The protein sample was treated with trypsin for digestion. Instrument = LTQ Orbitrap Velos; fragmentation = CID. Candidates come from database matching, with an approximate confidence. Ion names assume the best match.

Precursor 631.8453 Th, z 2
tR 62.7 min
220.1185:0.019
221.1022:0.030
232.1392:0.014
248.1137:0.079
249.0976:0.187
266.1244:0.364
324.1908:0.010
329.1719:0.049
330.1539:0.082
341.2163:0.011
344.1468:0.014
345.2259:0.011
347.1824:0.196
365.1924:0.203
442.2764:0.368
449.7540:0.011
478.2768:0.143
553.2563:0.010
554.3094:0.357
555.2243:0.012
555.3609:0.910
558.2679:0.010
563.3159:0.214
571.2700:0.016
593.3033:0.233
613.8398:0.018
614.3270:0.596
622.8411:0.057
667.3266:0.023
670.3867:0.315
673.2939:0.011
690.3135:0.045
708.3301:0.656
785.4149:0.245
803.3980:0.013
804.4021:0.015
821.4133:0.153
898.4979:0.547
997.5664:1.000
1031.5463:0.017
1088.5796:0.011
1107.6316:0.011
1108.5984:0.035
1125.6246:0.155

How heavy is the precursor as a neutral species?
1261.676 Da, the result of (m/z minus 1.00728) times 2.

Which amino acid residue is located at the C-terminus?
R (arginine).

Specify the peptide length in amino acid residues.
11 residues long.

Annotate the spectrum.
232.1392 [y2], 248.1137 [b2-H2O], 249.0976 [b2-NH3], 266.1244 [b2], 341.2163 [internal QVI], 344.1468 [internal IN[Deamidated]D], 345.2259 [y3], 347.1824 [b3-H2O], 365.1924 [b3], 442.2764 [y4], 449.7540 [y8++], 478.2768 [b4], 554.3094 [y10-H2O++], 555.3609 [y5], 563.3159 [y10++], 593.3033 [b5], 622.8411 [prec-H2O++], 670.3867 [y6], 690.3135 [b6-H2O], 708.3301 [b6], 785.4149 [y7], 803.3980 [b7-H2O], 821.4133 [b7], 898.4979 [y8], 997.5664 [y9], 1031.5463 [b9], 1088.5796 [b10], 1108.5984 [y10-NH3], 1125.6246 [y10]

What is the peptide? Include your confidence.
HQVIN[Deamidated]DLPLGR
Estimated confidence: 99%
Runners-up: none